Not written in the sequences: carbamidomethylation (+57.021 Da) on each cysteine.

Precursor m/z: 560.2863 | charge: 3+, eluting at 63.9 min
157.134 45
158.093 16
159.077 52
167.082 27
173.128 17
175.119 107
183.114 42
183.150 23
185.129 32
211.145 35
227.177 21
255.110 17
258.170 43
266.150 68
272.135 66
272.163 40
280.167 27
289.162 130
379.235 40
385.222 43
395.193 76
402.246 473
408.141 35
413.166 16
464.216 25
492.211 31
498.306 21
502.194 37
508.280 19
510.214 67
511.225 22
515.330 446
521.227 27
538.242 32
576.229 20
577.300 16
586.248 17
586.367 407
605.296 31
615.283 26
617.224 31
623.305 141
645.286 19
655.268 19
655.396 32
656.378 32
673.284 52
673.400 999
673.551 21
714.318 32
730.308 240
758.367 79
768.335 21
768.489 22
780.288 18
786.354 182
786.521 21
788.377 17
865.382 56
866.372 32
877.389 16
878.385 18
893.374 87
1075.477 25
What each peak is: y1 +R at 175.119; y2 +N at 289.162; y3 +L at 402.246; y4 +I at 515.330; y4^2 at 258.170; y5 +A at 586.367; y6 +S at 673.400; b5 at 615.283; b6 +D at 730.308; b7 +Y at 893.374; y1-NH3 at 158.093; y2-NH3 at 272.135; y3-NH3 at 385.222; y4-NH3 at 498.306; y6-H2O at 655.396; y6-NH3 at 656.378; b9-H2O at 1075.477; a7 at 865.382; int(AI-CO) at 157.134; int(SA) at 159.077; int(AI) at 185.129; int(IL) at 227.177; int(LSA) at 272.163; int(EDY) at 408.141; int(P(+15.99)CVE) at 502.194; int(EDYL) at 521.227; int(P(+15.99)CVED) at 617.224; int(P(+15.99)CVEDY) at 780.288
Best candidate: LP(+15.99)CVEDYLSAILNR
Est. probability: 0.55
Lower-ranked matches: another sequence or form 0.45
Observed mass: 1677.837 Da

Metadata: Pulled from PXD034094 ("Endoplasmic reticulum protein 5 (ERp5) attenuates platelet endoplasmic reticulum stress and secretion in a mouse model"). Material from Mus musculus was analysed. Experimental condition: genotype: wild type; material: platelet releasate; treatment: thrombin 0.5 U/ml; time: 5 min; sex: male. Digestion enzyme: trypsin. MS/MS on Q Exactive HF, fragmentation by HCD.